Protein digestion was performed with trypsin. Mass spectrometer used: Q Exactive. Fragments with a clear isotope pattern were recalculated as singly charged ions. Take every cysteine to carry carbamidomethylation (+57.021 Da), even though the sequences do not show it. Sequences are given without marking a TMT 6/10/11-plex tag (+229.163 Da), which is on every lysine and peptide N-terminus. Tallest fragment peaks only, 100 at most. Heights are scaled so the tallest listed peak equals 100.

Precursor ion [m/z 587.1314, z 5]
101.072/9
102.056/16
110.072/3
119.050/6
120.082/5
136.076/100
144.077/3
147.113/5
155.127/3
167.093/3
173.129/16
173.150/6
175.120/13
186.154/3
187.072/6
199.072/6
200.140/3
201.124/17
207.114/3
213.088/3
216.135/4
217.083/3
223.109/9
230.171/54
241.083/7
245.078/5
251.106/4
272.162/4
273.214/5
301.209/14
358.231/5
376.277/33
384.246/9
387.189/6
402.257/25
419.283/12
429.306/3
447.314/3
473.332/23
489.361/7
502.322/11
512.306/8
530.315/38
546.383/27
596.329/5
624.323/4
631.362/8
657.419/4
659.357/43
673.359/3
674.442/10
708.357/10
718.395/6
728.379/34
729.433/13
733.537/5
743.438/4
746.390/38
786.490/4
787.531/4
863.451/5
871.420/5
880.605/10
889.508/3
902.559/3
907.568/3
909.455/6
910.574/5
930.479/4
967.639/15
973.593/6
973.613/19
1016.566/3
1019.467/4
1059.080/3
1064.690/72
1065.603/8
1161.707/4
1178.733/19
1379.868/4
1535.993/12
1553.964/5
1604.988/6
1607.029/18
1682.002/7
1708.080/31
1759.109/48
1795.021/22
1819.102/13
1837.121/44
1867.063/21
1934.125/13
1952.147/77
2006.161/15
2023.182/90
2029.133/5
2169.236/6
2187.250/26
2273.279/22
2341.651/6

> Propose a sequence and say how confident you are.
ATQESYADETAKNPSFKK (confidence 99%)

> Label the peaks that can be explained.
{"136.076": "Y immonium", "2023.182": "y12", "1952.147": "y11", "1064.690": "y5", "230.171": "intact tag", "1837.121": "y10", "659.357": "b4", "746.390": "b5", "530.315": "b3", "728.379": "b5-H2O", "376.277": "y1", "1708.080": "y9", "402.257": "b2", "2273.279": "y14", "1178.733": "y6", "1607.029": "y8", "102.056": "E immonium", "2006.161": "y12-NH3", "967.639": "y4", "301.209": "b1", "1934.125": "y11-H2O", "1819.102": "y10-H2O", "1535.993": "y7", "502.322": "a3", "880.605": "y3", "384.246": "b2-H2O", "101.072": "Q immonium", "223.109": "SY-CO internal", "631.362": "a4", "512.306": "b3-H2O", "909.455": "b6", "187.072": "AD internal", "199.072": "ES-H2O internal", "2169.236": "y13-NH3", "718.395": "a5", "273.214": "a1", "245.078": "DE internal", "733.537": "y2", "120.082": "F immonium", "251.106": "SY internal", "1161.707": "y6-NH3", "429.306": "AK internal", "217.083": "ES internal"}

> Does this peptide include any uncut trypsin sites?
2 missed, following K12 and K17.

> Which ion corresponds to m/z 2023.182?
The ion at m/z 2023.182 is y12, corresponding to the last 12 residues (ADETAKNPSFKK), charge 1+.

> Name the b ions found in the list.
b1, b2, b3, b4, b5 and b6.

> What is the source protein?
ABC transporter substrate-binding protein (H16_A3688, Q0K5H6), residues 329 to 346.